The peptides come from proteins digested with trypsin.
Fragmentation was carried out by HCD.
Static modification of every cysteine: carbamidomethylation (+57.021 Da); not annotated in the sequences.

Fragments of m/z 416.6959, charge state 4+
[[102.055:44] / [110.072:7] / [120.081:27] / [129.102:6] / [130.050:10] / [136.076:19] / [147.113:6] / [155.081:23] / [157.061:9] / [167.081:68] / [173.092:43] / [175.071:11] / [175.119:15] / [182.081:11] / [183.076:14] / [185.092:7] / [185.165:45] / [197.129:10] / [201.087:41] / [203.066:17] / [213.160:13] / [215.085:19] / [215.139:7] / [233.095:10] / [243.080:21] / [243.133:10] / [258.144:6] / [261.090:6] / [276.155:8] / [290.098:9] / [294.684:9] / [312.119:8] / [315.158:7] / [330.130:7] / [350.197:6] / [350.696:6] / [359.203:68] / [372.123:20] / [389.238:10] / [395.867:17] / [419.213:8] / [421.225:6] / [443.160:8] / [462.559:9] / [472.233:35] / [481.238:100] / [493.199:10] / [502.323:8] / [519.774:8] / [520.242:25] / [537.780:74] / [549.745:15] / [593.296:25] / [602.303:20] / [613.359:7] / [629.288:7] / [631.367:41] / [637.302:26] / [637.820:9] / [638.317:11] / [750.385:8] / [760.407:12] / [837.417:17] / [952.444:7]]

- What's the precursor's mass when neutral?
  Applying (m/z − 1.00728) × 4 yields 1662.754 Da.

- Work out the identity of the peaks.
  m/z 102.055: a1
m/z 175.119: y1
m/z 233.095: a2
m/z 243.080: b2-H2O
m/z 261.090: b2
m/z 294.684: y4++
m/z 312.119: EAE-H2O internal
m/z 330.130: EAE internal
m/z 350.197: y5-H2O++
m/z 359.203: y5++
m/z 372.123: b3-H2O
m/z 443.160: b4-H2O
m/z 472.233: y7-H2O++
m/z 481.238: y7++
m/z 537.780: y8++
m/z 593.296: y9-H2O++
m/z 602.303: y9++
m/z 637.820: y10++
m/z 638.317: y10++ iso1

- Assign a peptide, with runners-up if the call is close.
  EMEAELEDERKQ(deam)R 99%

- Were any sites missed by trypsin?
  2, on the C-terminal side of R10 and K11.